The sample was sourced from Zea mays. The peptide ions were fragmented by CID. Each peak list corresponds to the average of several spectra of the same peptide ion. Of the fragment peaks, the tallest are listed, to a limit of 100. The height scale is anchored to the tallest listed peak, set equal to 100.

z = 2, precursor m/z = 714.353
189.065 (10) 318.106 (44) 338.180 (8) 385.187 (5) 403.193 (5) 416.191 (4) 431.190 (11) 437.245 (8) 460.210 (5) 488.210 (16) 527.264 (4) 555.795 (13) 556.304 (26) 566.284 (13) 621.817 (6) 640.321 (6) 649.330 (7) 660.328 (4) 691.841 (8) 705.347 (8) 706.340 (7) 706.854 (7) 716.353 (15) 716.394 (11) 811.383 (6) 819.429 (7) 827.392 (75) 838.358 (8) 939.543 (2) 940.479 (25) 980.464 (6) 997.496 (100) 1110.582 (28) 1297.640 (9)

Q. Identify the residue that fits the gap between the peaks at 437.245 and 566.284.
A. The spacing comes out at 129.039. That corresponds to glutamate (E), residue mass 129.043.

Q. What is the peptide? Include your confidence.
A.
* MGELGLNFEVYR: near certain

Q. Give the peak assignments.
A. {"189.065": "b2", "318.106": "b3", "338.180": "y2", "403.193": "a4", "431.190": "b4", "437.245": "y3", "460.210": "a5", "488.210": "b5", "555.795": "y9^2+", "566.284": "y4", "640.321": "y11-17^2+", "705.347": "precursor-18^2+", "827.392": "y6", "940.479": "y7", "980.464": "y8-17", "997.496": "y8", "1110.582": "y9"}

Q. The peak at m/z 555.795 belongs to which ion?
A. You are looking at y9^2+ at m/z 555.795, which corresponds to the last 9 residues (LGLNFEVYR), charge 2+.